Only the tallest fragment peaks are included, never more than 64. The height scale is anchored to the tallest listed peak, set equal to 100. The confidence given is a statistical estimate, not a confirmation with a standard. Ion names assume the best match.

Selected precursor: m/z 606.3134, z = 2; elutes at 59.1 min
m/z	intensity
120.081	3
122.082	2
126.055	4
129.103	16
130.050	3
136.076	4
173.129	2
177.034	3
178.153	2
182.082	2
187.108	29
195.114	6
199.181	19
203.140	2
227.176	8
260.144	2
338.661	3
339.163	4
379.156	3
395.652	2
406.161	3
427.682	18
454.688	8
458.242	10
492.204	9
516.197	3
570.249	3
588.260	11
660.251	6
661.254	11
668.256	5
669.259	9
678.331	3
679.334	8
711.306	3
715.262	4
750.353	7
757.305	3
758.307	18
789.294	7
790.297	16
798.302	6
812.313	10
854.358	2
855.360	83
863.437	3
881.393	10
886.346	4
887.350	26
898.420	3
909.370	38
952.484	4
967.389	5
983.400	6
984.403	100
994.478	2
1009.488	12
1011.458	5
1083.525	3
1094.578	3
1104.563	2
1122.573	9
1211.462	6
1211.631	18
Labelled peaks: 203.140 y(2) +IA, 952.484 y(8), 1083.525 y(9) +M, 260.144 b(2) +KM, 750.353 b(6), 881.393 b(7) +M, 1009.488 b(8) +K, 1122.573 b(9) +I, 1104.563 b(9)-18, 1094.578 a(9), 120.081 Imm-F
Potential peptides:
1) KMFEVDMKIA (high, 90%)
Chemical formula: C54H90N12O15S2
Calculated monoisotopic mass: 1210.6090 Da
Share of listed intensity explained: 9%
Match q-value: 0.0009
Protein: Poly(A) polymerase alpha (PAPOLA, P51003)
Residues: 475-484
Species: Homo sapiens
Residues whose order the peaks leave open: F3-D6

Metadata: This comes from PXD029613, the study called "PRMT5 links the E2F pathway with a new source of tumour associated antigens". This one is from Homo sapiens. Immunopeptidomics of HLA class I peptides from HCT116 colon cancer cells treated with the PRMT5 inhibitor T1-44 or DMSO vehicle. The aim is to find retained-intron-derived peptides presented on MHC class I after PRMT5 inhibition. Recorded for this sample: strain: HCT116; material: colon cancer cells. Take into account that no protease digestion was applied to these peptides. The mass spectrometer was Orbitrap Fusion Lumos.